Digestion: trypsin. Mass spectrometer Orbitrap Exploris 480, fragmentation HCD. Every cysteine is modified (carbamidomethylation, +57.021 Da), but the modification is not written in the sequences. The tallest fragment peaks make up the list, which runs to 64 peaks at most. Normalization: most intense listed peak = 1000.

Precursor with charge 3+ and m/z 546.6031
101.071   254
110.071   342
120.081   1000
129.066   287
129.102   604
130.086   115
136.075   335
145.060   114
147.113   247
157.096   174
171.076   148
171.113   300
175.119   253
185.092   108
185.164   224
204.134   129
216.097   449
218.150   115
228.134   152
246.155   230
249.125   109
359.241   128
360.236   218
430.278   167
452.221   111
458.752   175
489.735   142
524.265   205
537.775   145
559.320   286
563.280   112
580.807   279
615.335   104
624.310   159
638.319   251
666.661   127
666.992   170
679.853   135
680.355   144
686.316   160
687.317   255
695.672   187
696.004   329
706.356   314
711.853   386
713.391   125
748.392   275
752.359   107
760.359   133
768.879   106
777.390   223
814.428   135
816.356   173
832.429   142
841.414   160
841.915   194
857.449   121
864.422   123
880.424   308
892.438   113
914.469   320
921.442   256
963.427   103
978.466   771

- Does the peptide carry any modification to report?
  Nope.

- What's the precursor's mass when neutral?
  1636.787 Da. Working: subtract the proton mass 1.00728 from the m/z, then multiply by 3.

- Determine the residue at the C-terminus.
  Residue: lysine (K).

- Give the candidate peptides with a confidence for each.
  TNFDLSQHEKFSGK
Assignment confidence: very high, 99%
Competing matches: none in contention

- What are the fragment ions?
  * 120.081 = immonium F
* 129.102 = y1-18
* 216.097 = b2
* 711.853 = y12^2
* 110.071 = immonium H
* 580.807 = y10^2
* 101.071 = immonium Q
* 638.319 = y11^2
* 147.113 = y1
* 524.265 = y9^2
* 832.429 = y7
* 760.359 = y13-17^2
* 204.134 = y2
* 130.086 = y1-17
* 768.879 = y13^2

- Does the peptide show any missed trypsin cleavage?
  The peptide has 1, after K10.